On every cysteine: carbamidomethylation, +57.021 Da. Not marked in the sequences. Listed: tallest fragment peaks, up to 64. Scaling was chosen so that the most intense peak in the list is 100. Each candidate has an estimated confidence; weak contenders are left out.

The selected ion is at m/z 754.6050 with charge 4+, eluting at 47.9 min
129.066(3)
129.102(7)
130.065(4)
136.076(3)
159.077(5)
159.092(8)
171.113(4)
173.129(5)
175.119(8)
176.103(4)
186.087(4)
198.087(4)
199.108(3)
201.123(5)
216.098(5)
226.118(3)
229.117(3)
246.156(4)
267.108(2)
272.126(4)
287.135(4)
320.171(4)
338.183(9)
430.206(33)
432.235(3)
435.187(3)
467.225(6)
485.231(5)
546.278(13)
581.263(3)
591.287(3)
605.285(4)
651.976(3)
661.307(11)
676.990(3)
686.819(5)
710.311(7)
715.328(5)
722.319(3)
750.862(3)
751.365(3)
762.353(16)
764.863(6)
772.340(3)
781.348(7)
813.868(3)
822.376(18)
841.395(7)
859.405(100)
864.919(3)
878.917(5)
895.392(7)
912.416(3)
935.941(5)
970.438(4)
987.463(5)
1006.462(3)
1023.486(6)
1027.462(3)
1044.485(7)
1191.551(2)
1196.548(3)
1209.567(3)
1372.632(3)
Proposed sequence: SLHENEANKWYGVDLNTGQPTDNWAR - 99%
Formula: C131H191N39O44; Precursor neutral mass: 3014.391 Da; Order not fixed by the main ion series: S1-L2
Peak identities: imm(Y) (136.076); internal TG (159.077); imm(W) (159.092); internal PT-CO (171.113); a2 (173.129); y1 (175.119); internal AN (186.087); internal NT-H2O (198.087); internal PT (199.108); b2 (201.123); internal NT (216.098); internal QP (226.118); internal DL (229.117); y2 (246.156); internal HE (267.108); internal GVD (272.126); internal TGQ (287.135); b3-H2O (320.171); b3 (338.183); y7++ (430.206); y3 (432.235); internal YGVD (435.187); b4 (467.225); y8-H2O++ (485.231); y4 (546.278); b5 (581.263); b10++ (605.285); y5 (661.307); b18+++ (676.990); b11++ (686.819); b6 (710.311); b12++ (715.328); y6 (762.353); b13++ (764.863); b7 (781.348); b14-NH3++ (813.868); b14++ (822.376); y7-H2O (841.395); y7 (859.405); b15++ (878.917); b8 (895.392); b16++ (935.941); y8-NH3 (970.438); y8 (987.463); b9-NH3 (1006.462); b9 (1023.486); y9-NH3 (1027.462); y9 (1044.485); b10-H2O (1191.551); b10 (1209.567); b11 (1372.632)

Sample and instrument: Experimental condition: organism: Metallosphaera javensis; material: whole cells; treatment: none (host monoculture). Protein digestion was performed with trypsin. Instrument and fragmentation method: Orbitrap Exploris 480, HCD.